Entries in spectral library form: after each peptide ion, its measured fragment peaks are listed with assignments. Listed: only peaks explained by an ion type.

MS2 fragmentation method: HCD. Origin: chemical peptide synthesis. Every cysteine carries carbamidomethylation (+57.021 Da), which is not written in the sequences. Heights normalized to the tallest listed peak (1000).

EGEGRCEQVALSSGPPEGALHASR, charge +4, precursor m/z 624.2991
<peaks>
- MZ = 333.188 | height = 88 | label = y3
- MZ = 345.517 | height = 59 | label = y10^3
- MZ = 400.653 | height = 51 | label = b7-H2O^2
- MZ = 464.682 | height = 166 | label = b8-H2O^2
- MZ = 469.246 | height = 106 | label = y9^2
- MZ = 470.247 | height = 121 | label = y4
- MZ = 473.688 | height = 272 | label = b8^2
- MZ = 514.216 | height = 160 | label = b9-H2O^2
- MZ = 517.772 | height = 1000 | label = y10^2
- MZ = 523.222 | height = 317 | label = b9^2
- MZ = 546.283 | height = 621 | label = y11^2
- MZ = 549.735 | height = 120 | label = b10-H2O^2
- MZ = 558.740 | height = 439 | label = b10^2
- MZ = 583.331 | height = 61 | label = y5
- MZ = 589.799 | height = 535 | label = y12^2
- MZ = 620.045 | height = 51 | label = parent-NH3^4
- MZ = 633.315 | height = 989 | label = y13^2
- MZ = 649.793 | height = 70 | label = b12-H2O^2
- MZ = 658.799 | height = 66 | label = b12^2
- MZ = 680.852 | height = 50 | label = y14-H2O^2
- MZ = 681.352 | height = 50 | label = y14-H2O^2 isotope
- MZ = 689.857 | height = 464 | label = y14^2
- MZ = 711.390 | height = 130 | label = y7
- MZ = 725.376 | height = 293 | label = y15^2
- MZ = 928.357 | height = 117 | label = b8-H2O
- MZ = 937.485 | height = 226 | label = y9
- MZ = 946.367 | height = 115 | label = b8
- MZ = 1034.538 | height = 50 | label = y10
- MZ = 1045.437 | height = 64 | label = b9
- MZ = 1098.464 | height = 60 | label = b10-H2O
- MZ = 1116.475 | height = 118 | label = b10
</peaks>
Confidence: 0.99

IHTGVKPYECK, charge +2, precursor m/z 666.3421
<peaks>
- MZ = 129.102 | height = 23 | label = y1-H2O
- MZ = 223.155 | height = 47 | label = a2
- MZ = 239.114 | height = 121 | label = HT internal
- MZ = 251.150 | height = 347 | label = b2
- MZ = 307.143 | height = 136 | label = y2
- MZ = 352.198 | height = 87 | label = b3
- MZ = 508.288 | height = 62 | label = b5
- MZ = 541.271 | height = 67 | label = y9^2
- MZ = 584.285 | height = 21 | label = b10-H2O^2
- MZ = 593.289 | height = 57 | label = b10^2
- MZ = 600.795 | height = 66 | label = y10-H2O^2
- MZ = 609.800 | height = 245 | label = y10^2
- MZ = 636.382 | height = 45 | label = b6
- MZ = 657.334 | height = 1000 | label = parent-H2O^2
- MZ = 696.301 | height = 135 | label = y5
- MZ = 824.396 | height = 53 | label = y6
- MZ = 923.466 | height = 21 | label = y7
- MZ = 980.486 | height = 103 | label = y8
- MZ = 1025.541 | height = 83 | label = b9
- MZ = 1063.522 | height = 37 | label = y9-H2O
- MZ = 1081.534 | height = 358 | label = y9
</peaks>
Confidence: 0.99

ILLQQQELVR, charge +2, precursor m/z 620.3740
<peaks>
- MZ = 175.119 | height = 159 | label = y1
- MZ = 199.180 | height = 508 | label = a2
- MZ = 227.175 | height = 824 | label = b2
- MZ = 242.150 | height = 193 | label = LQ internal
- MZ = 274.187 | height = 146 | label = y2
- MZ = 340.259 | height = 207 | label = b3
- MZ = 387.271 | height = 95 | label = y3
- MZ = 441.743 | height = 108 | label = y7-H2O^2
- MZ = 442.238 | height = 56 | label = y7-NH3^2
- MZ = 450.748 | height = 251 | label = y7^2
- MZ = 468.317 | height = 110 | label = b4
- MZ = 498.777 | height = 174 | label = y8-NH3^2
- MZ = 507.290 | height = 1000 | label = y8^2
- MZ = 516.313 | height = 155 | label = y4
- MZ = 563.833 | height = 283 | label = y9^2
- MZ = 596.375 | height = 73 | label = b5
- MZ = 611.866 | height = 220 | label = parent-NH3^2
- MZ = 644.372 | height = 290 | label = y5
- MZ = 772.430 | height = 626 | label = y6
- MZ = 883.461 | height = 106 | label = y7-NH3
- MZ = 900.489 | height = 656 | label = y7
- MZ = 1013.573 | height = 745 | label = y8
- MZ = 1126.660 | height = 73 | label = y9
</peaks>
Confidence: 0.99

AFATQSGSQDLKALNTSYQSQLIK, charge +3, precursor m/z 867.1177
<peaks>
- MZ = 120.081 | height = 125 | label = Imm-F
- MZ = 129.102 | height = 105 | label = y1-H2O
- MZ = 147.113 | height = 81 | label = y1
- MZ = 191.118 | height = 474 | label = a2
- MZ = 219.113 | height = 450 | label = b2
- MZ = 230.113 | height = 84 | label = TQ internal
- MZ = 290.150 | height = 288 | label = b3
- MZ = 373.186 | height = 121 | label = b4-H2O
- MZ = 391.198 | height = 217 | label = b4
- MZ = 501.246 | height = 124 | label = b5-H2O
- MZ = 519.256 | height = 140 | label = b5
- MZ = 588.274 | height = 80 | label = b6-H2O
- MZ = 606.287 | height = 89 | label = b6
- MZ = 653.326 | height = 144 | label = b13^2
- MZ = 747.420 | height = 109 | label = y13^2
- MZ = 770.736 | height = 96 | label = y21^3
- MZ = 803.962 | height = 105 | label = y14^2
- MZ = 861.118 | height = 468 | label = parent-H2O^3
- MZ = 879.494 | height = 165 | label = y7
- MZ = 966.527 | height = 230 | label = y8
- MZ = 969.023 | height = 110 | label = y17^2
- MZ = 997.532 | height = 586 | label = y18^2
- MZ = 1032.037 | height = 115 | label = y19-H2O^2
- MZ = 1041.047 | height = 1000 | label = y19^2
- MZ = 1067.575 | height = 174 | label = y9
- MZ = 1096.566 | height = 238 | label = y20-NH3^2
- MZ = 1105.080 | height = 358 | label = y20^2
- MZ = 1155.607 | height = 446 | label = y21^2
- MZ = 1181.619 | height = 335 | label = y10
- MZ = 1191.125 | height = 410 | label = y22^2
- MZ = 1365.733 | height = 98 | label = y12
</peaks>
Confidence: 0.99

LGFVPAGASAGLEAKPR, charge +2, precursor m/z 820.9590
<peaks>
- MZ = 120.081 | height = 116 | label = Imm-F
- MZ = 272.172 | height = 51 | label = y2
- MZ = 304.165 | height = 35 | label = GFV internal
- MZ = 318.181 | height = 411 | label = b3
- MZ = 389.254 | height = 217 | label = a4
- MZ = 417.249 | height = 102 | label = b4
- MZ = 471.303 | height = 30 | label = y4
- MZ = 528.793 | height = 23 | label = y11^2
- MZ = 585.340 | height = 20 | label = b6
- MZ = 603.833 | height = 22 | label = y13-H2O^2
- MZ = 612.838 | height = 1000 | label = y13^2
- MZ = 662.372 | height = 109 | label = y14^2
- MZ = 770.451 | height = 54 | label = y7
- MZ = 841.489 | height = 25 | label = y8
- MZ = 928.520 | height = 77 | label = y9
- MZ = 999.556 | height = 33 | label = y10
- MZ = 1056.580 | height = 91 | label = y11
- MZ = 1127.616 | height = 52 | label = y12
- MZ = 1224.668 | height = 908 | label = y13
</peaks>
Confidence: 0.99